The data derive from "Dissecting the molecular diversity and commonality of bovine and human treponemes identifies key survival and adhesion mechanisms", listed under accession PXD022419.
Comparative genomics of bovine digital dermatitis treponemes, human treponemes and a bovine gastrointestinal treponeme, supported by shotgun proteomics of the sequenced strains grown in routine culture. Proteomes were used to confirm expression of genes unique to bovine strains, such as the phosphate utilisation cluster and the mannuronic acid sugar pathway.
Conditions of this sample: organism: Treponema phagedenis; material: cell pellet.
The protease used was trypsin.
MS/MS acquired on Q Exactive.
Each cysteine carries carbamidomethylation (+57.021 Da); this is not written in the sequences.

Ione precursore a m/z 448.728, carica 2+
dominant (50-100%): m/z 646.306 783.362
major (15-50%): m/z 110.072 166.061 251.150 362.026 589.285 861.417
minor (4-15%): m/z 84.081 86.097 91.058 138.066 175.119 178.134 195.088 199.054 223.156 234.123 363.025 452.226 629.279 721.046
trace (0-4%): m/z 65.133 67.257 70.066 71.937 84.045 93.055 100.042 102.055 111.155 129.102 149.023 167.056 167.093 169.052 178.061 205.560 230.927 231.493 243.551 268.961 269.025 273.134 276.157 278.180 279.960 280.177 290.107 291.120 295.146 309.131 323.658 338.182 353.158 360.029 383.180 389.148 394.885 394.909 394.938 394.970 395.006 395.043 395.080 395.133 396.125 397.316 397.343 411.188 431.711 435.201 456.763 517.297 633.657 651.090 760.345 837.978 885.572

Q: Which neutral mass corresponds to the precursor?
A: From (m/z − 1.00728) × 2 we get 895.441 Da.

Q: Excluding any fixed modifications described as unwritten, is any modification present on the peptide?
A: Negative.

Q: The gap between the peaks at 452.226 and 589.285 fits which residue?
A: The difference is 137.059, which corresponds to histidine (H), residue mass 137.059.

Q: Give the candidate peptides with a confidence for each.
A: LHGHNYR
Probability: 0.99
Could also be: n/a

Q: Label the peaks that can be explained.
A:
mz,ion
646.306,y5
783.362,y6
110.072,H immonium
251.150,b2
589.285,y4
223.156,a2
195.088,internal-HG
86.097,L/I immonium
175.119,y1
452.226,y3
629.279,y5-NH3
353.158,b6-NH3^2+
435.201,y3-NH3
309.131,internal-GHN
323.658,y5^2+
338.182,y2
295.146,y4^2+
167.093,internal-HG-CO
280.177,a3

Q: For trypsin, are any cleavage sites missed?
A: The peptide contains none.

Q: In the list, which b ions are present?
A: b2.

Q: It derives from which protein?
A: 6-carboxy-5,6,7,8-tetrahydropterin synthase (queD, A0A0B7GTC4, Treponema phagedenis), residues 26 to 32.